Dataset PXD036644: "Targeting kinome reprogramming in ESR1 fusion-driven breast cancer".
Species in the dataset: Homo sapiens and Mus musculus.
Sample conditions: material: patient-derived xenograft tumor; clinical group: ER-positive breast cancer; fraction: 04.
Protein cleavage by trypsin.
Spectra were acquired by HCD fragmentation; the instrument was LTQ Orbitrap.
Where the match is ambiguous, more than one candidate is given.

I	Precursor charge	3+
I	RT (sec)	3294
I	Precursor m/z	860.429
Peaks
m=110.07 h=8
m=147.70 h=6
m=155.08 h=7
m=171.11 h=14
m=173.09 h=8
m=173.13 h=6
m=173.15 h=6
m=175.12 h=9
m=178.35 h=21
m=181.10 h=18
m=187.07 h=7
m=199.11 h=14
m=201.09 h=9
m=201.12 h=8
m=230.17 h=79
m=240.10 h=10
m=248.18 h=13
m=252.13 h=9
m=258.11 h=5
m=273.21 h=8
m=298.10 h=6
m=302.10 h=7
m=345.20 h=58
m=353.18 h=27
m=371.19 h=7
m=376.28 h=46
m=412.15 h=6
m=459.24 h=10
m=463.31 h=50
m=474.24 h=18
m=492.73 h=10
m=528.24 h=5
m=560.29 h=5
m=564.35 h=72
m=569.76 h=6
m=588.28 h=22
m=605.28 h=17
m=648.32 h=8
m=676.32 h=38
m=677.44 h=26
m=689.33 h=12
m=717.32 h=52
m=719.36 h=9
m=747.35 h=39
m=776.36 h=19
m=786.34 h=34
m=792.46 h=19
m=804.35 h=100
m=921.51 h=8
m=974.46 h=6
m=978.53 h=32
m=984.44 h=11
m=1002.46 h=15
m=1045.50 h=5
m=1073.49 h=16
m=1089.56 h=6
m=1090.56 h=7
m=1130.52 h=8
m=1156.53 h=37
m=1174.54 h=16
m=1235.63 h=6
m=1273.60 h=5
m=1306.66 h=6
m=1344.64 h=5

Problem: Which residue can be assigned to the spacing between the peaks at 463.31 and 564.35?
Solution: A gap of 101.04 fits threonine (T), residue mass 101.05.

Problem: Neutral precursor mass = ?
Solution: 2578.265 Da = 3 × (m/z − 1.00728).

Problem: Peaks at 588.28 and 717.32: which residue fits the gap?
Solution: A difference of 129.04 is observed; it matches glutamate (E), residue mass 129.04.

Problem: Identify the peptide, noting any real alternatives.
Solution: [TMT6plex]-N[Deamidated]NEESPTATVAEQGEDITSK[TMT6plex]
Confidence in the match: good, 95%

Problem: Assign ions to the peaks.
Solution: [(376.28, "y1"), (463.31, "y2"), (564.35, "y3"), (677.44, "y4"), (792.46, "y5"), (921.51, "y6"), (978.53, "y7"), (1235.63, "y9"), (1306.66, "y10"), (345.20, "b1"), (459.24, "b2"), (588.28, "b3"), (717.32, "b4"), (804.35, "b5"), (1002.46, "b7"), (1073.49, "b8"), (1174.54, "b9"), (1273.60, "b10"), (1344.64, "b11"), (1089.56, "y8-NH3"), (786.34, "b5-H2O"), (984.44, "b7-H2O"), (1156.53, "b9-H2O"), (560.29, "a3"), (689.33, "a4"), (776.36, "a5"), (974.46, "a7"), (1045.50, "a8"), (155.08, "TA-H2O internal"), (171.11, "VA internal"), (173.09, "TA internal"), (173.13, "TV-CO internal"), (181.10, "PT-H2O internal"), (187.07, "GE internal"), (199.11, "PT internal"), (201.09, "AE internal"), (201.12, "TV internal"), (240.10, "EQ-H2O internal"), (258.11, "EQ internal"), (302.10, "GED internal"), (371.19, "PTAT internal"), (230.17, "tag ion"), (1090.56, "y8-NH3 M+1")]

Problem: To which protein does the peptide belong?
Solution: Peptidyl-prolyl cis-trans isomerase FKBP5 (FKBP5, Q13451, Homo sapiens), residues 9 to 28.